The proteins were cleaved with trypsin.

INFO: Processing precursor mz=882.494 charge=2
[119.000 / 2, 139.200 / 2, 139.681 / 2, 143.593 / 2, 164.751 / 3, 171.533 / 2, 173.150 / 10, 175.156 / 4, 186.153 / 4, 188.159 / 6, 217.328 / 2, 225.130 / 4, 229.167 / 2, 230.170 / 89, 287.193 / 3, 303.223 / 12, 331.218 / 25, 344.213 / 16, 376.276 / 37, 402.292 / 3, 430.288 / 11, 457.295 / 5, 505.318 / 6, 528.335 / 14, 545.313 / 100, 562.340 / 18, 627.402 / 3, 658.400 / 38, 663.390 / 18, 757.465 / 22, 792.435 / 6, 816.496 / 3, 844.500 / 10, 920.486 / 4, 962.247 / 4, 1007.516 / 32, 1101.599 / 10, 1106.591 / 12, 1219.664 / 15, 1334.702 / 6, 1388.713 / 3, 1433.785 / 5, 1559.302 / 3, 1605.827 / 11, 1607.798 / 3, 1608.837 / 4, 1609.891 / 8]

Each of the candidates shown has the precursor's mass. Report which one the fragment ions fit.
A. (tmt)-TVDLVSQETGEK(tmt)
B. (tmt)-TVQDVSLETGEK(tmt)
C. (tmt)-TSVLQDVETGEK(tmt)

A = (tmt)-TVDLVSQETGEK(tmt). Matching the b and y ions to the spectrum gives 18 for A, 11 for B and 9 for C.

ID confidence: 99%
What each peak is:
230.170,intact tag
303.223,a1+
331.218,b1+
376.276,y1+
402.292,a2+
430.288,b2+
505.318,y2+
545.313,b3+
562.340,y3+
658.400,b4+
663.390,y4+
757.465,b5+
792.435,y5+
844.500,b6+
920.486,y6+
1007.516,y7+
1101.599,b8+
1106.591,y8+
1219.664,y9+
1334.702,y10+
1388.713,b11+